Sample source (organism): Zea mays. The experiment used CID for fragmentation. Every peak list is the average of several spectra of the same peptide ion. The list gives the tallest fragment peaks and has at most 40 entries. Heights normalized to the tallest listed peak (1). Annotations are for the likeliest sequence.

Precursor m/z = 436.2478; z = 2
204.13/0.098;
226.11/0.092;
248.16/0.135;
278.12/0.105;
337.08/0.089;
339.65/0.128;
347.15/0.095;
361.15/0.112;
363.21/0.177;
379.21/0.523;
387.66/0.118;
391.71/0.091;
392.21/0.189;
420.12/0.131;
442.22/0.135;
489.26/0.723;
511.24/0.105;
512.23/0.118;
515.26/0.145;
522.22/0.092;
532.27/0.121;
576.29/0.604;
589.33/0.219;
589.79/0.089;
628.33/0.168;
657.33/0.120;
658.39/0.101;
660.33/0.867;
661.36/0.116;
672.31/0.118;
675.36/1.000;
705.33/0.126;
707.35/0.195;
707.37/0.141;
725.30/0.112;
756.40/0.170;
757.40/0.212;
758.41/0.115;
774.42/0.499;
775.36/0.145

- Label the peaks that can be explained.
  248.16 [y2 +TK] | 392.21 [y4 +GS] | 489.26 [y5 +P] | 576.29 [y6 +S] | 675.36 [y7 +V] | 774.42 [y8 +V] | 757.40 [y8-NH3]

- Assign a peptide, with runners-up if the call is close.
  PVVSPGSTK
Match confidence: firm
Runners-up: n/a

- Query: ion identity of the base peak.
  m/z 675.36 represents y7, namely the last 7 residues (VSPGSTK), charge 1+.

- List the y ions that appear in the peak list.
  y2, y4, y5, y6, y7 and y8.

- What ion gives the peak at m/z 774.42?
  m/z: 774.42 | Ion: y8 | Description: the last 8 residues (VVSPGSTK), charge 1+